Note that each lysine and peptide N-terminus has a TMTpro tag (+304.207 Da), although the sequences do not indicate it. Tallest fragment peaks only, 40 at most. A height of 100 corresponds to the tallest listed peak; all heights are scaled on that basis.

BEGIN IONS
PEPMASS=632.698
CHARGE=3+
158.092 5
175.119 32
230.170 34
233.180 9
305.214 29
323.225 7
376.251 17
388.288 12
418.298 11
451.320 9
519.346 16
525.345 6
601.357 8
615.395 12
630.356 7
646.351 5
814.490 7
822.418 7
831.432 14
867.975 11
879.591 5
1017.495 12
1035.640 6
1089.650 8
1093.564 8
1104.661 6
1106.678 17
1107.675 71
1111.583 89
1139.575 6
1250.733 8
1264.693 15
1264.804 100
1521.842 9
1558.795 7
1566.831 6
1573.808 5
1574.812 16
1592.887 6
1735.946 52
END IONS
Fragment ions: 158.092 is y1-NH3; 175.119 is y1; 305.214 is tag ion; 376.251 is b1; 646.351 is y6; 831.432 is y8; 879.591 is b3; 1017.495 is y10; 1104.661 is b6-H2O; 1250.733 is b7
Top candidate: AAKGEGQLSAAER, probability 0.85
PTMs: only the fixed ones
Formula: C68[13C]14H140N20[15N]4O26
Monoisotopic mass: 1895.0722 Da
Share of listed intensity explained: 19%
Bond coverage: 5 of 12
Protein: Elongation factor 2 (Eef2, P58252)
Taxon: Mus musculus
Measured neutral mass: 1895.072 Da
Residues the ladder does not order: A2-K3, G4-E5, G6-Q7, L8-E12

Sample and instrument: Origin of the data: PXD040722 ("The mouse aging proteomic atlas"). Taxonomy: Mus musculus. Tissue pulverised in liquid nitrogen; whole-tissue lysate in Laemmli buffer or low-soluble fraction after SDS/water washes; S-Trap trypsin digestion, TMT16plex labelling, high-pH RP fractionation; nano-LC C18 on Orbitrap Fusion Lumos, positive DDA. Experimental condition: strain: C57BL/6J; genotype: wild type; mixed in run: ages 6, 15, 24 and 30 months. The protease used was trypsin. Mass spectrometer used: Orbitrap Fusion Lumos.